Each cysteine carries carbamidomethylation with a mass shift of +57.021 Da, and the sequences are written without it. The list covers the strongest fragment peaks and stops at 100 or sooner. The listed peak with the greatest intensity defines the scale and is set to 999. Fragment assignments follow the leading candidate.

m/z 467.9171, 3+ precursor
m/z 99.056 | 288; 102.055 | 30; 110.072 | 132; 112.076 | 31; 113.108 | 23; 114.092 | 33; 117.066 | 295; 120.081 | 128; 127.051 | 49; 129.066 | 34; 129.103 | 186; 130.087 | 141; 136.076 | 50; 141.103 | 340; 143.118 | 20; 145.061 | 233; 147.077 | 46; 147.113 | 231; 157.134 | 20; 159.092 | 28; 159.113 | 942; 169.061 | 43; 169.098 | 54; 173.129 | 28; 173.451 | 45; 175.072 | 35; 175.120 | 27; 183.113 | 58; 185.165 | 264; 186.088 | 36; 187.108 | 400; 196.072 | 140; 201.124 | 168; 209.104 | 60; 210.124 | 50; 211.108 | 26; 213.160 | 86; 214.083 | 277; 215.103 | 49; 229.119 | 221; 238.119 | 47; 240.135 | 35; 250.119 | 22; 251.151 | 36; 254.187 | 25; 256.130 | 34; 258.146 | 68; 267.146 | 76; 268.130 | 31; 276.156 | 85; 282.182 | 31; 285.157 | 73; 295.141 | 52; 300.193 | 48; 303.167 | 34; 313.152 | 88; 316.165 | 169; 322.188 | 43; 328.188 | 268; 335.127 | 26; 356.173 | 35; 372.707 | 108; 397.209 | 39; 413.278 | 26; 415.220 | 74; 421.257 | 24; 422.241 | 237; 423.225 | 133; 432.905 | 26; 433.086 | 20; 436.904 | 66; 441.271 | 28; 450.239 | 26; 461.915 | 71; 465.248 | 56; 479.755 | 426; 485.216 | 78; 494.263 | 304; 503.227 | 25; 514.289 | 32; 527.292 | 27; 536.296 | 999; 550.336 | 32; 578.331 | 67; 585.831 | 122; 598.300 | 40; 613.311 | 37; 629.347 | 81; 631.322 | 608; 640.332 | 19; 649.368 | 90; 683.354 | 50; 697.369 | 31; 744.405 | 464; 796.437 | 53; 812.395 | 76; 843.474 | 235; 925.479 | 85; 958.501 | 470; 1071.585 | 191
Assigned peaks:
102.055,Imm-E
110.072,Imm-H
117.066,a2
120.081,Imm-F
127.051,b2-H2O
129.103,y1-H2O
130.087,y1-NH3
145.061,b2
147.077,internal SS-CO
147.113,y1
159.113,internal SV-CO
169.098,internal SV-H2O
175.072,internal SS
185.165,internal VL-CO
187.108,internal SV
201.124,internal LD-CO
209.104,internal HA
213.160,internal VL
214.083,b3-H2O
215.103,internal DV
229.119,internal LD
251.151,internal IH
258.146,y2-H2O
276.156,y2
282.182,internal SVL-H2O
300.193,internal SVL
313.152,b4-H2O
316.165,y5(2+)
322.188,internal IHA
328.188,internal VLD
356.173,internal HAF
372.707,y6(2+)
415.220,internal SVLD
421.257,internal VIHA
422.241,y7(2+)
423.225,y3
441.271,internal LDVI
461.915,precursor-H2O(3+)
465.248,internal DVIH
479.755,y8(2+)
485.216,internal HAFE
494.263,y4
527.292,y9-H2O(2+)
536.296,y9(2+)
585.831,y10(2+)
613.311,y5-H2O
629.347,y11(2+)
631.322,y5
640.332,b7-H2O
744.405,y6
843.474,y7
958.501,y8
1071.585,y9
Putative peptide: GSSVLDVIHAFEK, 99%
Chemical formula: C63H100N16O20
Precursor mass error: -0.4 ppm
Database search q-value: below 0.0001
Measured neutral mass: 1400.729 Da
Stretches of unproven order: G1-S2

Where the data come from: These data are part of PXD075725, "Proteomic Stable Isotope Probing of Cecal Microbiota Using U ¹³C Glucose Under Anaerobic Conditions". Conditions of this sample: organism: mouse cecal microbiota; treatment: 100% U-13C glucose labelling; medium: deoxygenated M9 medium with 0.3 g/L sodium thioglycolate; setting: anaerobic incubation. Digestion protease: trypsin. Instrument used: Orbitrap Fusion Lumos. Fragmentation used: HCD.